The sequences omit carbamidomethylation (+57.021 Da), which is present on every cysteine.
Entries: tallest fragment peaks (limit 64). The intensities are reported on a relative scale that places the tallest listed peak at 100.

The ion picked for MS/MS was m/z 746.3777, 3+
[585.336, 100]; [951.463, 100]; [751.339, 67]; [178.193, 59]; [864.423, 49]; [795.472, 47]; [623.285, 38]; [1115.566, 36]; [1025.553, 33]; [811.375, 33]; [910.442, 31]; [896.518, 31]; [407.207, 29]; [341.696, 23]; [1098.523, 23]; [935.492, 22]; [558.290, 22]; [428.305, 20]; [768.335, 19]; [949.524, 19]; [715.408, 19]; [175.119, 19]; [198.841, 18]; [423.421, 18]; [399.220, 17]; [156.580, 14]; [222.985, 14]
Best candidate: RIDSLPLTENFSLQTDMTR - confident, 99%
Modifications: none | Chemical formula: C95H157N27O33S | Calculated mass: 2236.1158 Da | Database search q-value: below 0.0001 | From protein: Adenomatous polyposis coli protein (APC, P25054) | Species: Homo sapiens | Precursor neutral mass: 2236.111 Da | Order not shown by the fragments: R1-L5, T15-D16, M17-T18
Annotation: 175.119 y(1); 341.696 b(6)++; 407.207 y(3); 585.336 b(5); 623.285 y(5); 751.339 y(6); 795.472 b(7); 864.423 y(7); 896.518 b(8); 951.463 y(8); 1025.553 b(9); 1098.523 y(9)

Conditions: Source species: Homo sapiens. The digestion used trypsin. The data come from Orbitrap Fusion Lumos.